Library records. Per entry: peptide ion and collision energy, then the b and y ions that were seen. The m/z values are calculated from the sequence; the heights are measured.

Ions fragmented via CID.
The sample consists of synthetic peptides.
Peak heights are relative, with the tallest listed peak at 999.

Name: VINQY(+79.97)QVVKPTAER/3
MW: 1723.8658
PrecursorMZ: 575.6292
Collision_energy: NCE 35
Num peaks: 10
213.160 40 b2
327.203 10 b3
351.201 20 y6^2
514.298 10 y9^2
635.813 90 y10^2
699.842 70 y11^2
701.394 20 y6
756.864 999 y12^2
813.406 30 y13^2
1024.486 10 b8

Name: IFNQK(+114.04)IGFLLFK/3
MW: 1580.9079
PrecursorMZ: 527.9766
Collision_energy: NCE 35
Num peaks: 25
261.160 100 b2
294.181 60 y2
334.213 20 y5^2
362.723 20 y6^2
373.203 100 b5^2
375.203 50 b3
407.265 250 y3
419.265 40 y7^2
429.745 160 b6^2
458.256 80 b7^2
503.261 130 b4
520.349 80 y4
540.334 70 y8^2
588.332 70 b9^2
604.364 40 y9^2
644.874 50 b10^2
661.385 400 y10^2
667.418 170 y5
718.408 30 b11^2
724.439 999 y6
734.919 160 y11^2
745.399 120 b5
837.523 160 y7
858.483 20 b6
915.505 10 b7

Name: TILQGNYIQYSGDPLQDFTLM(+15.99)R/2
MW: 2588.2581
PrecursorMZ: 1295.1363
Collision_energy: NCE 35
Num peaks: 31
435.238 30 y3
536.286 70 y4
627.346 50 b6
683.354 110 y5
790.409 90 b7
798.381 130 y6
900.435 40 y15^2
903.493 90 b8
926.440 120 y7
981.967 20 y16^2
1031.552 100 b9
1039.524 20 y8
1067.499 80 y18^2
1131.528 160 y19^2
1136.577 999 y9
1188.070 320 y20^2
1194.615 170 b10
1244.612 100 y21^2
1251.604 150 y10
1281.647 40 b11
1308.625 170 y11
1338.669 20 b12
1395.657 579 y12
1453.696 280 b13
1558.721 420 y13
1663.833 50 b15
1686.779 350 y14
1791.891 40 b16
1799.863 170 y15
1906.918 20 b17
1962.927 30 y16

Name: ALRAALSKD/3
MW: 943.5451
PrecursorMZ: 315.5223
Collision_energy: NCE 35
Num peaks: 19
134.045 48 y1
171.118 32 b3^2
175.090 32 y3^2
185.128 113 b2
206.637 48 b4^2
231.632 258 y4^2
242.156 435 b5^2
262.140 32 y2
267.150 32 y5^2
298.698 322 b6^2
302.669 48 y6^2
341.230 113 b3
342.214 32 b7^2
349.172 580 y3
380.719 999 y7^2
412.267 64 b4
437.261 274 y8^2
462.256 451 y4
483.304 274 b5

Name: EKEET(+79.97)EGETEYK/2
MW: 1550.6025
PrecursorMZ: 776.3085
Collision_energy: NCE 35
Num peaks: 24
258.145 50 b2
310.176 729 y2
363.669 10 y6^2
387.187 110 b3
439.219 120 y3
516.230 140 b4
540.266 480 y4
583.218 30 y9^2
647.740 20 y10^2
669.309 140 y5
697.244 50 b5
703.256 40 b11^2
711.787 290 y11^2
726.330 999 y6
826.287 180 b6
855.373 809 y7
883.308 20 b7
1012.351 170 b8
1036.387 220 y8
1113.398 30 b9
1165.430 110 y9
1242.441 260 b10
1294.472 40 y10
1405.504 100 b11

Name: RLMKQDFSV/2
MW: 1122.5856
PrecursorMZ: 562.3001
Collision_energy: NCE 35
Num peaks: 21
205.118 195 y2
265.168 13 b4^2
270.192 130 b2
329.197 65 b5^2
352.187 130 y3
386.710 376 b6^2
401.233 999 b3
427.707 52 y7^2
460.245 675 b7^2
467.214 39 y4
484.250 65 y8^2
503.761 960 b8^2
529.328 532 b4
595.272 52 y5
657.386 415 b5
723.367 104 y6
772.413 947 b6
854.408 39 y7
919.482 298 b7
967.492 39 y8
1006.514 26 b8

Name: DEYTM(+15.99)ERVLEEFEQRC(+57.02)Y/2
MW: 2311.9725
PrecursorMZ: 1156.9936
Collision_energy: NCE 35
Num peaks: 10
626.271 400 y4
764.864 200 y11^2
902.383 200 y6
986.441 100 b15^2
1031.425 300 y7
1034.959 200 y15^2
1066.457 100 b16^2
1099.480 999 y16^2
1282.562 100 b10
1687.716 100 b13

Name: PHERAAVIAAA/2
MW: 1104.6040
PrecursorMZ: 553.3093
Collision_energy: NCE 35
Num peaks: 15
232.129 10 y3
235.119 20 b2
345.213 20 y4
381.206 40 b7^2
437.748 170 b8^2
444.282 20 y5
473.267 629 b9^2
504.783 30 y10^2
508.785 999 b10^2
520.263 30 b4
662.337 20 b6
761.405 90 b7
871.500 10 y9
874.489 80 b8
945.526 40 b9

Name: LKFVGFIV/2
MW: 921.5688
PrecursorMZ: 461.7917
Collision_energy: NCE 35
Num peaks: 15
231.170 390 y2
242.186 210 b2
273.176 20 b5^2
346.710 20 b6^2
378.239 40 y3
389.255 729 b3
403.252 689 b7^2
435.260 340 y4
488.323 549 b4
534.329 40 y5
545.345 70 b5
681.397 390 y6
692.413 559 b6
805.497 999 b7
809.492 80 y7

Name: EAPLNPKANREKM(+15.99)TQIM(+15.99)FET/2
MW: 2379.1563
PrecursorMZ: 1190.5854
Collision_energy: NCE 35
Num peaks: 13
919.483 222 b16^2
928.456 166 y15^2
985.477 111 y16^2
993.001 111 b17^2
1066.535 166 b18^2
1090.546 500 y18^2
1091.596 222 b10
1126.064 999 y19^2
1131.056 333 b19^2
1160.533 222 y9
1220.638 111 b11
1348.733 166 b12
1495.769 55 b13

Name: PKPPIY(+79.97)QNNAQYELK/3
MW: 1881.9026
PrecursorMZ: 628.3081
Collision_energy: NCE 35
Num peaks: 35
226.155 310 b2
260.197 160 y2
276.655 10 y4^2
340.684 40 y5^2
376.203 40 y6^2
388.691 20 b6^2
389.239 80 y3
433.224 40 y7^2
452.720 120 b7^2
490.246 50 y8^2
509.742 260 b8^2
533.345 130 b5
552.303 490 y4
554.275 70 y9^2
566.763 460 b9^2
602.282 599 b10^2
666.311 150 b11^2
675.790 70 y10^2
680.361 519 y5
732.332 20 y11^2
747.842 60 b12^2
751.398 549 y6
776.374 90 b6
780.858 40 y12^2
812.364 350 b13^2
829.385 999 y13^2
865.441 250 y7
868.906 170 b14^2
893.432 30 y14^2
904.433 110 b7
979.484 180 y8
1018.476 60 b8
1107.543 40 y9
1132.519 20 b9
1203.556 10 b10